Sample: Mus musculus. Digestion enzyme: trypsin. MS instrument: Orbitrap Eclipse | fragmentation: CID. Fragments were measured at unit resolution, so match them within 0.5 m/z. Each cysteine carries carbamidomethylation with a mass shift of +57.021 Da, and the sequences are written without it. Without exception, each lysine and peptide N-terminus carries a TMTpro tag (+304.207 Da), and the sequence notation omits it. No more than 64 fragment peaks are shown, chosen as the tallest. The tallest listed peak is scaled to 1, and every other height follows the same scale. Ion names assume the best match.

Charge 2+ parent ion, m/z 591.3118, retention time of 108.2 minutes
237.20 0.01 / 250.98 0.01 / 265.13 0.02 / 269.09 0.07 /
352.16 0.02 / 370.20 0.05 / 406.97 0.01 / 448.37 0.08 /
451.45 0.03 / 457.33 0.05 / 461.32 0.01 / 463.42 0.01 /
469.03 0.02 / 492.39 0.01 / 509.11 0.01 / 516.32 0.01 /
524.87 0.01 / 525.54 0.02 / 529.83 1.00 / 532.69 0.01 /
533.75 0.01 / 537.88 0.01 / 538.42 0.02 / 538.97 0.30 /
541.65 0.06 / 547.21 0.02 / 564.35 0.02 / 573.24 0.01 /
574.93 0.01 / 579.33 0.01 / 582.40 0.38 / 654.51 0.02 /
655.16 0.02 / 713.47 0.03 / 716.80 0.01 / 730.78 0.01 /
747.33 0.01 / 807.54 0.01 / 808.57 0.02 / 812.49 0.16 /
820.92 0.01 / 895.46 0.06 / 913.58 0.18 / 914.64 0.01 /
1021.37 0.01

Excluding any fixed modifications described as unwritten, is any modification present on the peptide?
No, there is none to report.

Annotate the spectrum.
269.09,y2
370.20,y3
713.47,b4
812.49,b5
913.58,b6
352.16,y3-18
895.46,b6-18
582.40,prec-18^2
914.64,b6 isotope

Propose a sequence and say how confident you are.
GFGFVTYS, very strong

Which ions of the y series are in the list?
y2 and y3.

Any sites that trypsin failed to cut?
No site was missed.